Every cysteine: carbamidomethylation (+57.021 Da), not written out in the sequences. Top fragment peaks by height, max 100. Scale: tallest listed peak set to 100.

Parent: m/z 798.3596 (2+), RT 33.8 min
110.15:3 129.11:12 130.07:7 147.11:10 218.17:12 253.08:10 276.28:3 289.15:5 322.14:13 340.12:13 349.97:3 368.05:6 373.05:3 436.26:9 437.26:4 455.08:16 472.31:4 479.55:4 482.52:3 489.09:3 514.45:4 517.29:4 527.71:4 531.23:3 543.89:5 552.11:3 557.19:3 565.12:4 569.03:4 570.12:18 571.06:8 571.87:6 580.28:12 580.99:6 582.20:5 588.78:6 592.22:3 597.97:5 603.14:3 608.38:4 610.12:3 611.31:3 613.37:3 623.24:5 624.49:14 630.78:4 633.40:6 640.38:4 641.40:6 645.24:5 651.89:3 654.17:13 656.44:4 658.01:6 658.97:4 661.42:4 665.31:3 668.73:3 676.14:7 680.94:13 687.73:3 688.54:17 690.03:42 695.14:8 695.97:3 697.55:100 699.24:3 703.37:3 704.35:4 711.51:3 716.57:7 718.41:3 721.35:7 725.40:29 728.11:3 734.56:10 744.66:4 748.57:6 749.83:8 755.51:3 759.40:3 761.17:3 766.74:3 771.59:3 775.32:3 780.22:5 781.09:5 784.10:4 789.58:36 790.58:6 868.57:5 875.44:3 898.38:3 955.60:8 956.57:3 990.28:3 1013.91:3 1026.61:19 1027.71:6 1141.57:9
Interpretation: SDHDDASFREFAAK
Assignment confidence: very strong
Elemental formula: C68H98N20O25
Theoretical neutral mass: 1594.7012 Da
Error: +2.2 ppm
Bond coverage: 10 of 13
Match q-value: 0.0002
Protein match: Glucose-6-phosphate 1-dehydrogenase (zwf, A0ABU5LP35)
Measured neutral mass: 1594.705 Da
Order not fixed by the main ion series: S1-D2, S7-F8, R9-E10
Fragment matches:
  110.15 Imm-H
  129.11 y1-H2O
  147.11 y1
  218.17 y2
  289.15 y3
  322.14 b3-H2O
  340.12 b3
  436.26 y4
  455.08 b4
  552.11 b5-H2O
  570.12 b5
  571.06 b5 isotope
  623.24 b6-H2O
  688.54 y12-H2O++
  690.03 b12++
  697.55 y12++
  703.37 y6-H2O
  704.35 y6-NH3
  721.35 y6
  725.40 b13++
  789.58 precursor-H2O++
  875.44 b8
  955.60 y8
  956.57 y8 isotope
  1026.61 y9
  1027.71 y9 isotope
  1141.57 y10

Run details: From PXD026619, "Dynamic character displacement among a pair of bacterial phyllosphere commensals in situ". Species listed for the study: Rhizobium sp. Leaf68 and Sphingomonas sp. Leaf257. Cleaved with trypsin. Fragment spectra were generated by HCD and measured on Orbitrap Fusion. Fragments were measured at unit resolution, so match them within 0.5 m/z.